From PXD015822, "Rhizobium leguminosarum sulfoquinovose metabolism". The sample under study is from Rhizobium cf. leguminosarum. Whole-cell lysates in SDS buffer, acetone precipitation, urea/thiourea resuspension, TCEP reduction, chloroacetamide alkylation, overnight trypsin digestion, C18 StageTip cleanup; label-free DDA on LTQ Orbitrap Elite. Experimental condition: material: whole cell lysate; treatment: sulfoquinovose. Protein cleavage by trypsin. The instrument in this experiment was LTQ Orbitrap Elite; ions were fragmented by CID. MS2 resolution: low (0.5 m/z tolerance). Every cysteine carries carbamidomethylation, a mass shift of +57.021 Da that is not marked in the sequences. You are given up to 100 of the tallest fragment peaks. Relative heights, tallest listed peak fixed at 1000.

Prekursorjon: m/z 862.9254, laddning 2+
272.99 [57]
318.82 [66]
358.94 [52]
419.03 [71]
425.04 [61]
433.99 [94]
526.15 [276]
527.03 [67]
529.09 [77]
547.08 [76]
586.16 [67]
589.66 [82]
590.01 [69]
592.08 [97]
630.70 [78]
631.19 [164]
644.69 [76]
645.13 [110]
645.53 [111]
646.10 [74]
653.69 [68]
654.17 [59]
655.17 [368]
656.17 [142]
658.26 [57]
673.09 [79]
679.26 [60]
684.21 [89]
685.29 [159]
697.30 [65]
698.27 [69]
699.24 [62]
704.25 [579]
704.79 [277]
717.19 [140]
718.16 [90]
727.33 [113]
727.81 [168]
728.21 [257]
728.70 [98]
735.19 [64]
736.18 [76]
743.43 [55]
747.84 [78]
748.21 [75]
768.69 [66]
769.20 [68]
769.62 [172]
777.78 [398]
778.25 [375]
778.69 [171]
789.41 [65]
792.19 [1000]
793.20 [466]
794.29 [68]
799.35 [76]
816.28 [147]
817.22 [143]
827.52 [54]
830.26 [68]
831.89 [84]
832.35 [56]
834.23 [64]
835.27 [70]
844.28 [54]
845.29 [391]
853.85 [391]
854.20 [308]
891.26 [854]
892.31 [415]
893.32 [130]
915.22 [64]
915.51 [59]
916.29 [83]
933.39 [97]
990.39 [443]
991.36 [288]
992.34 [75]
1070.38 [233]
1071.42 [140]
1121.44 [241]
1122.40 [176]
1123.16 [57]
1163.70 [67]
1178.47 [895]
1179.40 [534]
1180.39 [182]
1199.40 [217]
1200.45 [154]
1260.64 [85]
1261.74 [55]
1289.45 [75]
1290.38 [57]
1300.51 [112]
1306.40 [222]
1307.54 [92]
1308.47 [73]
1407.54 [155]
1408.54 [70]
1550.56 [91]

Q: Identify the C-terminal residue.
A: Arginine, i.e. R.

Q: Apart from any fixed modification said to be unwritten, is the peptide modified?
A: No modification to report.

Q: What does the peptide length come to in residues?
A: The peptide has 15 residues.

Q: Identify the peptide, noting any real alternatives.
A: GLFTQGMVVHETYSR (confidence 99%)

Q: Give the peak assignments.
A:
- b4, 419.03
- y3, 425.04
- y4, 526.15
- y4+i, 527.03
- b5-H2O, 529.09
- b5, 547.08
- b6-H2O, 586.16
- y10(2+), 589.66
- y11(2+), 653.69
- y5, 655.17
- y5+i, 656.17
- y12(2+), 704.25
- b7-H2O, 717.19
- b7, 735.19
- y13(2+), 777.78
- y6, 792.19
- y6+i, 793.20
- b8-H2O, 816.28
- p-H2O(2+), 853.85
- y7, 891.26
- y7+i, 892.31
- b9-NH3, 916.29
- b9, 933.39
- y8, 990.39
- y8+i, 991.36
- b10, 1070.38
- b10+i, 1071.42
- y9, 1121.44
- y9+i, 1122.40
- y10, 1178.47
- y10+i, 1179.40
- b11, 1199.40
- b11+i, 1200.45
- y11-NH3, 1289.45
- y11-NH3+i, 1290.38
- b12, 1300.51
- y11, 1306.40
- y11+i, 1307.54
- y12, 1407.54
- y12+i, 1408.54
- b14, 1550.56